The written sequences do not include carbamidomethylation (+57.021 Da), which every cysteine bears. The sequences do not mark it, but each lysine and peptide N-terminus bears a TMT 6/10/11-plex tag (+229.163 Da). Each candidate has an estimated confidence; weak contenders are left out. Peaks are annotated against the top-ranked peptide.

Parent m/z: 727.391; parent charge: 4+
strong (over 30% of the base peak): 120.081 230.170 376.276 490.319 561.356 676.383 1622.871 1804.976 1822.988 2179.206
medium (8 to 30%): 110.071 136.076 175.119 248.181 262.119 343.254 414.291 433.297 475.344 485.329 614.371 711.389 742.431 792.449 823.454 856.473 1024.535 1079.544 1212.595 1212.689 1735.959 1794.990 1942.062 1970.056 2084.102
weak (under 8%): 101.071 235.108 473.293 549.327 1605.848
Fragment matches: 376.276 is y1 +K; 490.319 is y2 +N; 561.356 is y3 +A; 676.383 is y4 +D; 823.454 is y5 +F; 343.254 is b1 +L; 414.291 is b2 +A; 485.329 is b3 +A; 614.371 is b4 +E; 742.431 is b6 +AG; 856.473 is b7 +N; 1212.689 is b10 +VTR; 1622.871 is b14; 1735.959 is b15 +L; 1822.988 is b16 +S; 1970.056 is b17 +F; 2084.102 is b18 +N; 473.293 is y2-NH3; 1605.848 is b14-NH3; 1804.976 is b16-H2O; 1794.990 is a16; 1942.062 is a17; 235.108 is SF internal; 262.119 is FN internal; 120.081 is immonium F; 230.170 is tag ion
Peptide call: LAAEAGNVTRPPTDLSFNFDANK
Certainty: 0.99
Modifications: only the fixed ones | Intensity explained: 77% | Bonds covered: 16 of 22 | From protein: Dystrobrevin beta (DTNB, O60941) | Residues: 412-434 | Taxon: Homo sapiens | Neutral mass: 2905.535 Da

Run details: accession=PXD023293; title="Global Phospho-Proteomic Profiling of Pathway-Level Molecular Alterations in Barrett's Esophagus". Derived from Homo sapiens. The protein sample was treated with trypsin for digestion. The data come from Q Exactive HF-X. Charge deconvolution was applied to those fragments whose charge was readable.